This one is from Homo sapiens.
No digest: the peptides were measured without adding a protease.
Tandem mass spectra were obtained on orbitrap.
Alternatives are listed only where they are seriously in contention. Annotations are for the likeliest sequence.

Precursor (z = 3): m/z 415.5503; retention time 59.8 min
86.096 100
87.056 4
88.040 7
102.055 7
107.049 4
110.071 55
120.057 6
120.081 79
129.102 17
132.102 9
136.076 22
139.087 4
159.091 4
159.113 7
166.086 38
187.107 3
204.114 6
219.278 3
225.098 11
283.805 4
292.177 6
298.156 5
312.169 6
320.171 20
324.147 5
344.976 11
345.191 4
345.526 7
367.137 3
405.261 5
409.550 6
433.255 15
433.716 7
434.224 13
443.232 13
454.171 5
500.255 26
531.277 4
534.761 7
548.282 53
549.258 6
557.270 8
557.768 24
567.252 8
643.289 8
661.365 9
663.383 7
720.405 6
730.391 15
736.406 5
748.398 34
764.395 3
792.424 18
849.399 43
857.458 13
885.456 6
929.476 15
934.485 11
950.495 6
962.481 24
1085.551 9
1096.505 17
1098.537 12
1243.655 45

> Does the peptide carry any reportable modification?
None.

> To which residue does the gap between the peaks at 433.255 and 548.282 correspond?
The peaks are 115.027 apart, matching aspartate (D) with residue mass 115.027.

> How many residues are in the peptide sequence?
Number of residues: 10.

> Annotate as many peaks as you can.
- imm. L/I, 86.096
- imm. H, 110.071
- b4, 548.282
- b6, 748.398
- b8++, 500.255
- imm. Y, 136.076
- b2, 320.171
- b9-NH3, 1096.505
- b6-H2O, 730.391
- b3, 433.255
- b7-H2O++, 434.224
- b7++, 443.232
- a7, 857.458
- int(SH), 225.098
- b5, 661.365
- y1, 132.102
- y5-NH3, 567.252
- b9++, 557.270
- imm. D, 88.040
- a2, 292.177
- p-H2O+++, 409.550
- b7, 885.456
- a6, 720.405
- a3, 405.261
- imm. N, 87.056

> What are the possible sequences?
RYLDLSHNNL
Match probability: 99%

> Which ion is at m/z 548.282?
The ion observed at m/z 548.282 is b4. It represents the first 4 residues (RYLD), charge 1+.

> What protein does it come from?
Volume-regulated anion channel subunit LRRC8A (LRRC8A, Q8IWT6), residues 688 to 697.

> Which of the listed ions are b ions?
b2, b3, b4, b5, b6, b7, b8 and b9.